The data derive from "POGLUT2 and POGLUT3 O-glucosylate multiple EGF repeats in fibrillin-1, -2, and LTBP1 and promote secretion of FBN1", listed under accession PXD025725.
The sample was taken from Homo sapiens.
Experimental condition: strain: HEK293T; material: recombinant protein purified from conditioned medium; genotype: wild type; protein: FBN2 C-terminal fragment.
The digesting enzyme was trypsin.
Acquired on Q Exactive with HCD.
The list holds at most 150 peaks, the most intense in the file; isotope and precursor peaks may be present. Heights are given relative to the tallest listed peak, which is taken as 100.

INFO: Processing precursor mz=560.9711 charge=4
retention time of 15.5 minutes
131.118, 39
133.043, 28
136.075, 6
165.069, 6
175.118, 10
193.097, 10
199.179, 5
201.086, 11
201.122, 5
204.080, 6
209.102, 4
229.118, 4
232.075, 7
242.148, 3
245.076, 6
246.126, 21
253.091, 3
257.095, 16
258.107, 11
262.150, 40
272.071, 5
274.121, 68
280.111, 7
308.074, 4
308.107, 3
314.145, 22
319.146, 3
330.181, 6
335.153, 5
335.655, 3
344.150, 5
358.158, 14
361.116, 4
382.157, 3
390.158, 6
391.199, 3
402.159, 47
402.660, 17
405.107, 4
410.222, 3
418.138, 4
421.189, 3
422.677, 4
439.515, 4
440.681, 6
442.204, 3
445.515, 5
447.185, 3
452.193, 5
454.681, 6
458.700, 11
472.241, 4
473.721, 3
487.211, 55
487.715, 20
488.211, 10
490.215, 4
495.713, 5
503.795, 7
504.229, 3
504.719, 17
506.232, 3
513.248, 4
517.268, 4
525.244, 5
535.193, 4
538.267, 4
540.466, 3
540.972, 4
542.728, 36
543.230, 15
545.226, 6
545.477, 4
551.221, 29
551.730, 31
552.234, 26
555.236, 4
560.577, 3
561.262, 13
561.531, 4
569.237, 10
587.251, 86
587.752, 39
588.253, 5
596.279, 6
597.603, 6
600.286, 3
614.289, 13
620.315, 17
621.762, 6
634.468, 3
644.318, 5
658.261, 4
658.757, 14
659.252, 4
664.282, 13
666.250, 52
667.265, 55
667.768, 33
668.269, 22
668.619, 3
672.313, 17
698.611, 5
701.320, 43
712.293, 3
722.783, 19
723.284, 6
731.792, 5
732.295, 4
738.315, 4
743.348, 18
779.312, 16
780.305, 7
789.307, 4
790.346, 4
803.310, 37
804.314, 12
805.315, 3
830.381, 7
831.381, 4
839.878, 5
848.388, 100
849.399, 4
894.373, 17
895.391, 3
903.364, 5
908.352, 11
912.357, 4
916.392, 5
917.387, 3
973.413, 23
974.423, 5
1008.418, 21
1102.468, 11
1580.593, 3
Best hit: M[+15.9949]C[+57.0215]KDLDEC[+57.0215]AEGLHDC[+57.0215]ESR, 99%
Mass error: -2.2 ppm
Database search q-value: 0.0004
From protein: Fibrillin-2 (FBN2, P35556)
Taxon: Homo sapiens
Observed mass: 2239.855 Da
Order taken from the database: D4-L5
Fragment ions: imm(C(cam)) 133.043, y_1 175.118, int AE 201.086, int DL-28 201.122, int C[+57.0215]A-28 204.080, int DL 229.118, int C[+57.0215]A 232.075, int DE 245.076, int HD 253.091, int AEG 258.107, y_2 262.150, b_2 308.074, int EC[+57.0215]A 361.116, b_6^2 390.158, y_3 391.199, y_6^2 402.159, y_6^2 13C 402.660, int DEC[+57.0215] 405.107, int C[+57.0215]AEG 418.138, b_7^2 454.681, y_7^2 458.700, int KDLD 472.241, y_8^2 487.211, y_8^2 13C 487.715, y_9-18^2 542.728, y_9-18^2 13C 543.230, y_4 551.221, y_9^2 551.730, y_9^2 13C 552.234, y_10^2 587.251, y_10^2 13C 587.752, y_10^2 13C2 588.253, y_11-18^2 658.261, y_11-17^2 658.757, y_11-17^2 13C 659.252, b_5 664.282, y_5 666.250, y_11^2 667.265, y_11^2 13C 667.768, y_11^2 13C2 668.269, y_17^3 698.611, y_12-18^2 722.783, y_12-18^2 13C 723.284, y_12^2 731.792, y_12^2 13C 732.295, b_6 779.312, y_13-18^2 780.305, y_13^2 789.307, y_6 803.310, y_6 13C 804.314, y_6 13C2 805.315, y_15^2 903.364, b_7 908.352, y_7 916.392, y_7 13C 917.387, y_8 973.413, y_8 13C 974.423, y_9 1102.468